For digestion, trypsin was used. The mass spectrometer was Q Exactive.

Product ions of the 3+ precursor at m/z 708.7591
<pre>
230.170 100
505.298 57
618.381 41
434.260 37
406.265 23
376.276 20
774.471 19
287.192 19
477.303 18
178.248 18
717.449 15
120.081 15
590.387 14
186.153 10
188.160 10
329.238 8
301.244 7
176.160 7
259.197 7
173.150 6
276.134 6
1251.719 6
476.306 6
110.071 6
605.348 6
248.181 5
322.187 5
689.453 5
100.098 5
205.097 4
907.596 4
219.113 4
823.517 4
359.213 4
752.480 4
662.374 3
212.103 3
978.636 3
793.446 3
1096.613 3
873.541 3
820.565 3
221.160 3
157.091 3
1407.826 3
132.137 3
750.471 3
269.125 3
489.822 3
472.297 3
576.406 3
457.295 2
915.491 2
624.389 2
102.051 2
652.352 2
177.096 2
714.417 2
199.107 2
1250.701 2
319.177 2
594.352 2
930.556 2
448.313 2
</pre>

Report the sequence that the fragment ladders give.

A neutral mass of 2123.255 Da follows from the precursor at m/z 708.7591 with charge 3+.

Here is the y series, read from the C-terminus and starting from water plus a proton (19.018):
y1 376.276: +357.258 = K(+229.16)
y3 820.565: +444.289 = possibly K(+229.16) + S
y4 907.596: +87.031 = S
y5 978.636: +71.040 = A
y 1407.826: +429.190 = a gap of unknown composition
Step from the last y ion to MH+: 716.44 = a gap of unknown composition

Take a proton (1.007) as the start and read the b series from the N-terminus:
b1 287.192: +286.185 = G with the terminal +229.16
b2 434.260: +147.068 = F
b3 505.298: +71.038 = A
b4 618.381: +113.083 = L/I
b5 717.449: +99.068 = V
b6 774.471: +57.022 = G
b7 873.541: +99.070 = V
b8 930.556: +57.015 = G

Joining the ladders at b 930.556 and y 978.636: 216.08 = possibly D + T, or E + S

What the steps support is (tmt)-GFALVGVG[gap 216.08]AS[gap 444.289]K(tmt); they leave the rest open. Mass does not tell L from I, so L stands for either.

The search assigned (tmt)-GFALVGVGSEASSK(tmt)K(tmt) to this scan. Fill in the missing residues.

SE weighs 216.075, for the gap of 216.08.
SK(tmt) weighs 444.290, for the gap of 444.289.
Peptide mass: 2123.256 Da (calculated).

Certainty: secure, 99%
Fragment assignments: 376.276 is y1, 820.565 is y3, 907.596 is y4, 978.636 is y5, 489.822 is y5++, 1407.826 is y10, 287.192 is b1, 434.260 is b2, 505.298 is b3, 618.381 is b4, 717.449 is b5, 774.471 is b6, 873.541 is b7, 930.556 is b8, 259.197 is a1, 406.265 is a2, 477.303 is a3, 590.387 is a4, 689.453 is a5, 219.113 is internal FA, 120.081 is imm(F), 230.170 is whole tag